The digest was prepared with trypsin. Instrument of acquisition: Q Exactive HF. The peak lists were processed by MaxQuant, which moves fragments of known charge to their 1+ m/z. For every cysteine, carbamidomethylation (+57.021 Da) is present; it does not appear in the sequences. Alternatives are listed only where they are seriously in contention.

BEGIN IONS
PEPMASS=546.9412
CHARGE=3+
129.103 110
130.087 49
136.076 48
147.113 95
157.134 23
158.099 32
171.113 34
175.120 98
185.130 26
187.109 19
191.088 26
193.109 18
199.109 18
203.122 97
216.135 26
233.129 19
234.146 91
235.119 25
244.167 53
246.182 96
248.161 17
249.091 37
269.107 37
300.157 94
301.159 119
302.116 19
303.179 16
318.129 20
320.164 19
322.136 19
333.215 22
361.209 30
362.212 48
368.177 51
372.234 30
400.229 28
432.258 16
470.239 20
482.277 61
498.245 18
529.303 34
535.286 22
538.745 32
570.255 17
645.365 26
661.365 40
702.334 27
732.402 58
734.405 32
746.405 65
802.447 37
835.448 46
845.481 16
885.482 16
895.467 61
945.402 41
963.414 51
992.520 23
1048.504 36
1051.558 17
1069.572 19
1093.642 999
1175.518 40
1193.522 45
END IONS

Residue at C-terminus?
Lysine, K.

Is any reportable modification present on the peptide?
No modifications to list.

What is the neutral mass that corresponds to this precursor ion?
First m/z − 1.00728, then × 3: 1637.802 Da.

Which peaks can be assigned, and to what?
147.113 is y1 | 234.146 is y2 | 333.215 is y3 | 734.405 is y7 | 835.448 is y8 | 1069.572 is y10 | 535.286 is y10++ | 470.239 is y13+++ | 368.177 is b3 | 570.255 is b5 | 1193.522 is b11 | 129.103 is y1-H2O | 130.087 is y1-NH3 | 216.135 is y2-H2O | 1051.558 is y10-H2O | 1175.518 is b11-H2O | 203.122 is a2

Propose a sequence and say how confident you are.
MVHMAPHTSSNIVSK
ID confidence: 0.99